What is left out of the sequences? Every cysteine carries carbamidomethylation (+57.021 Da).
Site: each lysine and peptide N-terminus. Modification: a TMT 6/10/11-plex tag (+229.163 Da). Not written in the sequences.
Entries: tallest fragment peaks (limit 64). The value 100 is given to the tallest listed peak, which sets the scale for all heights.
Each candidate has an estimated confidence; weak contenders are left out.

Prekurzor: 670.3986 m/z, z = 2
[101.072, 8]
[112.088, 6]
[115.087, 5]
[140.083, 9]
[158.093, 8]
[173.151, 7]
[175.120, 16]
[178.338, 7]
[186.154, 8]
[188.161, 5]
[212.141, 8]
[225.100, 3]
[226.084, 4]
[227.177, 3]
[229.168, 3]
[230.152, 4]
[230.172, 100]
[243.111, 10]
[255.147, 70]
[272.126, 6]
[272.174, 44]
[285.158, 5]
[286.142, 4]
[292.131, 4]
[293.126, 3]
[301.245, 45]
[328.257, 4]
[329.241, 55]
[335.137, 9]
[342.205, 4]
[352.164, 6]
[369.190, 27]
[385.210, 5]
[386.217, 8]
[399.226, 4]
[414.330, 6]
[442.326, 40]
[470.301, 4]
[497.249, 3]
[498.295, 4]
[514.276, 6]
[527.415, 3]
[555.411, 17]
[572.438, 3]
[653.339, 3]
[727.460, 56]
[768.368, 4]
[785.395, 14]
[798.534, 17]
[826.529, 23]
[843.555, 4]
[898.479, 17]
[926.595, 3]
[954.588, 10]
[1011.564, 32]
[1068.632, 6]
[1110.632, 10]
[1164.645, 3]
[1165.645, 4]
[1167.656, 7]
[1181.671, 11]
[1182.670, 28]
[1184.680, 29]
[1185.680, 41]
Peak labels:
175.120 y1
272.174 y2
386.217 y3
514.276 y4
785.395 y7
898.479 y8
1011.564 y9
329.241 b1
442.326 b2
555.411 b3
727.460 b5
826.529 b6
954.588 b7
1068.632 b8
158.093 y1-NH3
255.147 y2-NH3
369.190 y3-NH3
497.249 y4-NH3
653.339 y6-NH3
768.368 y7-NH3
301.245 a1
414.330 a2
527.415 a3
798.534 a6
926.595 a7
227.177 internal LL
243.111 internal QN
272.126 internal DGV
285.158 internal GVQ
286.142 internal LDG
342.205 internal LLD
385.210 internal LDGV
399.226 internal LLDG
101.072 imm(Q)
112.088 imm(R-NH3)
230.172 intact tag
Matches:
1. VLLDGVQNPR, confident
Modifications: only the fixed ones
Calculated mass: 1338.7822 Da
Precursor mass error: +0.3 ppm
Explained intensity: 74%
Bond coverage: 8 of 9
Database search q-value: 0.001
Protein: Complement C3 (C3, P01024)
Position in protein: 306-315
Protein's organism: Homo sapiens

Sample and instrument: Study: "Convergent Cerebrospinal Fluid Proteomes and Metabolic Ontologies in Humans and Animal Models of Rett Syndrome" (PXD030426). Species listed for the study: Homo sapiens and Rattus norvegicus. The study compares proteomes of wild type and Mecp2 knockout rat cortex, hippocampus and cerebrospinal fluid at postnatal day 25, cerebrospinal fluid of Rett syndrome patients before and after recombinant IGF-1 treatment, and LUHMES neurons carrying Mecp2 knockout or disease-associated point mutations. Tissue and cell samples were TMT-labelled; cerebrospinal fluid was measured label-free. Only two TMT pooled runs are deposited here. Peptides were produced with trypsin as the protease. Run on Orbitrap Fusion Lumos, fragmented with HCD.